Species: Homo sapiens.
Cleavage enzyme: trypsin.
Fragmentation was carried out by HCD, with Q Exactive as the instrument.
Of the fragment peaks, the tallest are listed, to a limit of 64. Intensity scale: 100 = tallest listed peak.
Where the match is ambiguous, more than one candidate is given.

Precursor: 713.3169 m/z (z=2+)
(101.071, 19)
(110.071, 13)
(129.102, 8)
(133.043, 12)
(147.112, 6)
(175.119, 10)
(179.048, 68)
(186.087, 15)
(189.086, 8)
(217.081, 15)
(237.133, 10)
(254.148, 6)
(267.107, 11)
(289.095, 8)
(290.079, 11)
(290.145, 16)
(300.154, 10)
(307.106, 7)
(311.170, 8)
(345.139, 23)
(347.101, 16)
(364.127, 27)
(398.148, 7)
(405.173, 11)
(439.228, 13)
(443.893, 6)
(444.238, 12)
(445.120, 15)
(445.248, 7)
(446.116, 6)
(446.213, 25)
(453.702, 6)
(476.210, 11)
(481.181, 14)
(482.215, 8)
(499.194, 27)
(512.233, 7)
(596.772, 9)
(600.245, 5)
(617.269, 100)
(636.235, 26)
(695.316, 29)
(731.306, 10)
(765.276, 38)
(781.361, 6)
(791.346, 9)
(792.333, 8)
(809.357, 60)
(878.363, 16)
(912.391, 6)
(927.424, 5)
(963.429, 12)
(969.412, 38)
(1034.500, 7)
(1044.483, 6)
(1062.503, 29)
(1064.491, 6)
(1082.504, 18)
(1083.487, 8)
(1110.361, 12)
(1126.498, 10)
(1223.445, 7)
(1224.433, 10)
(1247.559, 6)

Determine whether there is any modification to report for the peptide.
Yes, record carbamidomethylation on C13.

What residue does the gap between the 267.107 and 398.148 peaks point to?
The match is methionine (M): gap 131.041, residue mass 131.040.

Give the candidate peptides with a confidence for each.
HEMTPVNPGVGQC(+57.02) (99%)

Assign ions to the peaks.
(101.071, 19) imm Q
(110.071, 13) imm H
(129.102, 8) ?
(133.043, 12) imm C(cam)
(147.112, 6) ?
(175.119, 10) ?
(179.048, 68) y1
(186.087, 15) int. GQ
(189.086, 8) ?
(217.081, 15) ?
(237.133, 10) ?
(254.148, 6) int. PGV
(267.107, 11) b2
(289.095, 8) y2-H2O
(290.079, 11) y2-NH3
(290.145, 16) ?
(300.154, 10) ?
(307.106, 7) y2
(311.170, 8) int. PVN
(345.139, 23) ?
(347.101, 16) y3-NH3
(364.127, 27) y3
(398.148, 7) b3
(405.173, 11) ?
(439.228, 13) int. PGVGQ
(443.893, 6) ?
(444.238, 12) ?
(445.120, 15) ?
(445.248, 7) ?
(446.116, 6) ?
(446.213, 25) ?
(453.702, 6) b8++
(476.210, 11) ?
(481.181, 14) b4-H2O
(482.215, 8) b9++
(499.194, 27) b4
(512.233, 7) ?
(596.772, 9) ?
(600.245, 5) y6-NH3
(617.269, 100) y6
(636.235, 26) ?
(695.316, 29) b6
(731.306, 10) y7
(765.276, 38) ?
(781.361, 6) a7
(791.346, 9) b7-H2O
(792.333, 8) b7-NH3
(809.357, 60) b7
(878.363, 16) ?
(912.391, 6) ?
(927.424, 5) y9
(963.429, 12) b9
(969.412, 38) ?
(1034.500, 7) a10
(1044.483, 6) b10-H2O
(1062.503, 29) b10
(1064.491, 6) ?
(1082.504, 18) ?
(1083.487, 8) ?
(1110.361, 12) ?
(1126.498, 10) ?
(1223.445, 7) ?
(1224.433, 10) ?
(1247.559, 6) b12

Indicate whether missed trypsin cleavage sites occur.
No missed cleavages.

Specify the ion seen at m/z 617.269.
The peak at m/z 617.269 belongs to y6, i.e. the last 6 residues (PGVGQC), charge 1+.

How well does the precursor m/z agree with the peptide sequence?
Taking 713.3161 as the calculated m/z, the error equals +1.1 ppm.

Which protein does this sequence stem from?
Alpha-fetoprotein (AFP, P02771), residues 488 to 500.